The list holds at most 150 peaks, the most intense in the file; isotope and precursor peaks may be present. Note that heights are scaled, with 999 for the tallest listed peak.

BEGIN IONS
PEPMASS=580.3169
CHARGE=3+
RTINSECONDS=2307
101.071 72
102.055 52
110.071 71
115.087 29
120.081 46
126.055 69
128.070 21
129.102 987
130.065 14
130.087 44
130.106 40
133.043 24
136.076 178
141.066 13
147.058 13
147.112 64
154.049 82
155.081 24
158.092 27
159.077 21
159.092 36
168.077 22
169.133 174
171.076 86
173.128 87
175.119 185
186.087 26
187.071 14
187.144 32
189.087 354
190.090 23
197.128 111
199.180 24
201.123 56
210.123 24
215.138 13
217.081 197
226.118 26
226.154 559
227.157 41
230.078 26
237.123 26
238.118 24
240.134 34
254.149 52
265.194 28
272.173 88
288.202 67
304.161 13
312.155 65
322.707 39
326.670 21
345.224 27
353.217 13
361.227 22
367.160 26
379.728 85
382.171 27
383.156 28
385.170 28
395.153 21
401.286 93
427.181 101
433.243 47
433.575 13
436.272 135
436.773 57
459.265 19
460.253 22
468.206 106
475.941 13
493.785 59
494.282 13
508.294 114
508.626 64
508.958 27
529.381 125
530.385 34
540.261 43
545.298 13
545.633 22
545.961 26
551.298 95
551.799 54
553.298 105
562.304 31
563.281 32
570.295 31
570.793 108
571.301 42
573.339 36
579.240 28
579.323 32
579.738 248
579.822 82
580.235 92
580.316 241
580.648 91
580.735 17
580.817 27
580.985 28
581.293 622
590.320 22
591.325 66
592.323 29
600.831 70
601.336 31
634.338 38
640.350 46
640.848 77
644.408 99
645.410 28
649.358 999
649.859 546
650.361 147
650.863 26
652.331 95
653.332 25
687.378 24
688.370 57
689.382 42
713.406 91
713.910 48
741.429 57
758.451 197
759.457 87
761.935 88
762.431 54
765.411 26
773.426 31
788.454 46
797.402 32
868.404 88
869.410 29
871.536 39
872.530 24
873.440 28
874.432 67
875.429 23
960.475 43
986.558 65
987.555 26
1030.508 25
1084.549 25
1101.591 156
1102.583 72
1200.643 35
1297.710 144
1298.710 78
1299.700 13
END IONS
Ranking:
1. SEPKPVDDINDKIIR | 99%
Modifications: none; Elemental formula: C75H127N21O26; Precursor error: +1.6 ppm; Matched intensity: 56%; Protein: Fibrous sheath-interacting protein 2 (FSIP2, Q5CZC0); Measured neutral mass: 1737.929 Da; Stretches of unproven order: S1-E2
Peak identities: [(649.358, "y11++"), (226.154, "internal PK"), (649.859, "y11++ iso1"), (189.087, "a2"), (580.316, "p+++"), (217.081, "b2"), (758.451, "y6"), (175.119, "y1"), (169.133, "internal PV-CO"), (1101.591, "y9"), (650.361, "y11++ iso2"), (1297.710, "y11"), (436.272, "y7++"), (529.381, "y4"), (508.294, "y13+++"), (197.128, "internal PV"), (427.181, "internal PVDD"), (644.408, "y5"), (551.298, "y9++"), (652.331, "internal PKPVDD"), (401.286, "y3"), (713.406, "y12++"), (580.648, "p+++ iso1"), (761.935, "y13++"), (868.404, "b8"), (759.457, "y6 iso1"), (379.728, "y6++"), (1298.710, "y11 iso1"), (640.848, "y11-NH3++"), (600.831, "y10++"), (288.202, "y2"), (986.558, "y8"), (312.155, "internal PVD"), (508.626, "y13+++ iso1"), (493.785, "y8++"), (741.429, "y6-NH3"), (436.773, "y7++ iso1"), (551.799, "y9++ iso1"), (762.431, "y13++ iso1"), (102.055, "imm(E)"), (713.910, "y12++ iso1"), (640.350, "y11-H2O++"), (227.157, "internal PK iso1"), (871.536, "y7"), (322.707, "y5++"), (530.385, "y4 iso1"), (601.336, "y10++ iso1"), (869.410, "b8 iso1"), (580.985, "p+++ iso2"), (645.410, "y5 iso1"), (265.194, "y4++"), (508.958, "y13+++ iso2"), (158.092, "y1-NH3"), (650.863, "y11++ iso3"), (987.555, "y8 iso1"), (230.078, "internal ND"), (653.332, "internal PKPVDD iso1"), (190.090, "a2 iso1"), (475.941, "y12+++")]

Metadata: The material is from Homo sapiens. Conditions of this sample: material: ejaculated spermatozoa. Protein digestion was performed with trypsin. Peptides were fragmented with HCD.